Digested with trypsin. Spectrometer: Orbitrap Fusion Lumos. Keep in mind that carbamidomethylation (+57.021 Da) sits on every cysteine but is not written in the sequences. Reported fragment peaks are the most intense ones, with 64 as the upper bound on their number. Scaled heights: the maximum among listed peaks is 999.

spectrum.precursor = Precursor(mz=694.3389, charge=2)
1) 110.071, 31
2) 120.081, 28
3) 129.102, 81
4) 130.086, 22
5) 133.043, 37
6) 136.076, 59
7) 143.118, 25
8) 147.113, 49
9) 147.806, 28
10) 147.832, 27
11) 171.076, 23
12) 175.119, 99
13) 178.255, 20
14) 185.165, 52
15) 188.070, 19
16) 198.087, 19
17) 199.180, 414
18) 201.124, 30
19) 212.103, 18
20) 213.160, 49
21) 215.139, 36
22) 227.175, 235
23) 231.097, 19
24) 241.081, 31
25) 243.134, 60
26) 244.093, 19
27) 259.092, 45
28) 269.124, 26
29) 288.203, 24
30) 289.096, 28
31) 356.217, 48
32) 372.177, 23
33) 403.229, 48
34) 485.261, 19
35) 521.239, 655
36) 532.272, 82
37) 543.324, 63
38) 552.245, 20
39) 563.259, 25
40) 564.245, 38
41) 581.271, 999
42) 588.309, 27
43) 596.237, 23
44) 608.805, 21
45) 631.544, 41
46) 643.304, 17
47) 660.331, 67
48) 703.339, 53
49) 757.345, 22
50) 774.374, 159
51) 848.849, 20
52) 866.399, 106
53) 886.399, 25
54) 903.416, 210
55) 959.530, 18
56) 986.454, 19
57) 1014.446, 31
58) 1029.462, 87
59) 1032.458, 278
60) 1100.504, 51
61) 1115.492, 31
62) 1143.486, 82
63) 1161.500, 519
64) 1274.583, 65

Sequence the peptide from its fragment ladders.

The 2+ precursor at m/z 694.3389 corresponds to a neutral mass of 1386.663 Da.

Here is the y series, read from the C-terminus and starting from water plus a proton (19.018):
y1 175.119: +156.101 = R
y2 288.203: +113.084 = L/I
y3 403.229: +115.026 = a gap consistent with D
y4 532.272: +129.043 = E
y5 660.331: +128.059 = Q
y6 774.374: +114.043 = N
y7 903.416: +129.042 = E
y8 1032.458: +129.042 = E
y9 1161.500: +129.042 = E
y10 1274.583: +113.083 = L/I
From the final y ion to the whole peptide (MH+): 113.09 = L/I

Reading the b ions from the N-terminus, with a proton (1.007) as the start:
b2 227.175: +226.168 = a gap consistent with L/I + L/I
b3 356.217: +129.042 = E
b4 485.261: +129.044 = E

What the steps support is LLEEENQE[gap 115.026]LR; they leave the rest open. I and L are not distinguished.

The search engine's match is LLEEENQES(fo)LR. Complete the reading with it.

115.026 = S(fo) (calculated 115.027)
Its calculated mass is 1386.663 Da, and the precursor gives 1386.663.

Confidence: 90%
Assigned peaks: 175.119 -> y(1); 288.203 -> y(2); 403.229 -> y(3); 532.272 -> y(4); 660.331 -> y(5); 774.374 -> y(6); 903.416 -> y(7); 1032.458 -> y(8); 1161.500 -> y(9); 1274.583 -> y(10); 227.175 -> b(2); 356.217 -> b(3); 485.261 -> b(4); 643.304 -> y(5)-NH3; 757.345 -> y(6)-NH3; 1014.446 -> y(8)-H2O; 1143.486 -> y(9)-H2O; 199.180 -> a(2); 215.139 -> int. LE-CO; 231.097 -> int. EE-CO; 241.081 -> int. EE-H2O; 243.134 -> int. LE; 244.093 -> int. EN; 259.092 -> int. EE; 372.177 -> int. LEE